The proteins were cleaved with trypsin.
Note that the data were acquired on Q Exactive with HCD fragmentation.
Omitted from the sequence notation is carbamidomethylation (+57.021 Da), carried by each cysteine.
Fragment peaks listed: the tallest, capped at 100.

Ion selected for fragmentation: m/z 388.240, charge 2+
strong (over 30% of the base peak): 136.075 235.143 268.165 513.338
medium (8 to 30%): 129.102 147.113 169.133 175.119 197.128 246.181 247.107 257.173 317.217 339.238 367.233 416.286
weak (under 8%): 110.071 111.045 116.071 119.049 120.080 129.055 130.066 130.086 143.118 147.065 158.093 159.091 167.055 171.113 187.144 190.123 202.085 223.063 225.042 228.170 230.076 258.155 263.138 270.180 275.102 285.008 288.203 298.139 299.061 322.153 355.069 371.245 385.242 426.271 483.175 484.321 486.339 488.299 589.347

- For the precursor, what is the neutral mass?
  By the relation M = (m/z − 1.00728) × 2, M is 774.465 Da.

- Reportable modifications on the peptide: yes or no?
  Nope.

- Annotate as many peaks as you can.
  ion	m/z
immonium Y	136.075
a(2)	235.143
int PVA	268.165
y(5)	513.338
y(3)	317.217
int VP	197.128
int VP-CO	169.133
y(1)	147.113
y(5)^2	257.173
int VPVA	367.233
y(1)-H2O	129.102
y(2)	246.181
y(4)	416.286
y(1)-NH3	130.086
b(2)	263.138
int VA-CO	143.118
int VA	171.113
y(2)-H2O	228.170
int VAV	270.180

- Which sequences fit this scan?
  YVPVAVK - 98%

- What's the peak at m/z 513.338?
  Peak m/z 513.338 -> y(5): the last 5 residues (PVAVK), charge 1+.

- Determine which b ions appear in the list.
  b2.

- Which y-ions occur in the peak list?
  y1, y2, y3, y4 and y5.